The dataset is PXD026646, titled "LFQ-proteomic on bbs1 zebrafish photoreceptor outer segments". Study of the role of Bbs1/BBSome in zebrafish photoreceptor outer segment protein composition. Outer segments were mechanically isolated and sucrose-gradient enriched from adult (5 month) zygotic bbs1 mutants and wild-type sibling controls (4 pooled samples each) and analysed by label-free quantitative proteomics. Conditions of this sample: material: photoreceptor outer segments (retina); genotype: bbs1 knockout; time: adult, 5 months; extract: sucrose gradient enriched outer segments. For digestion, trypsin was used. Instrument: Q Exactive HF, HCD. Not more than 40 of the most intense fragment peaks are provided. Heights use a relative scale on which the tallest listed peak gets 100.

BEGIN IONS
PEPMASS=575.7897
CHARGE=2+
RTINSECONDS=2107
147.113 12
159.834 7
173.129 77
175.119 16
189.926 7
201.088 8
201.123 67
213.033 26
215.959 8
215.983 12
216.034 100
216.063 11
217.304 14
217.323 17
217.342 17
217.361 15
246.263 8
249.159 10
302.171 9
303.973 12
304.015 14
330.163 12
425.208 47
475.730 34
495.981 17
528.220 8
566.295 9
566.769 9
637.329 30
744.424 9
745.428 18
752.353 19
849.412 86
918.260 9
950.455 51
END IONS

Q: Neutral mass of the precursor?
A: Evaluating 2 × (m/z − 1.00728) gives 1149.565 Da.

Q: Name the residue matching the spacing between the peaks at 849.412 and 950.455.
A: A gap of 101.043 fits threonine (T), residue mass 101.048.

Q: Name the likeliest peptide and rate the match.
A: TVTPDAEVYR
Posterior probability: 99%

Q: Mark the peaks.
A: y7 849.412, a2 173.129, b2 201.123, y8 950.455, y7 2+ 425.208, y8 2+ 475.730, y5 637.329, y6 752.353, y1 175.119, b3 302.171, y4 566.295, int. AE 201.088

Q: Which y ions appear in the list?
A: y1, y4, y5, y6, y7 and y8.

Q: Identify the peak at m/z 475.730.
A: m/z 475.730 is due to y8 2+, that is, the last 8 residues (TPDAEVYR), charge 2+.

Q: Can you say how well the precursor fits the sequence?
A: The theoretical m/z is 575.7906, which gives an error of -1.5 ppm.

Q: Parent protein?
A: TBC1 domain family member 24 (tbc1d24, A0A8M1RN56), residues 106 to 115.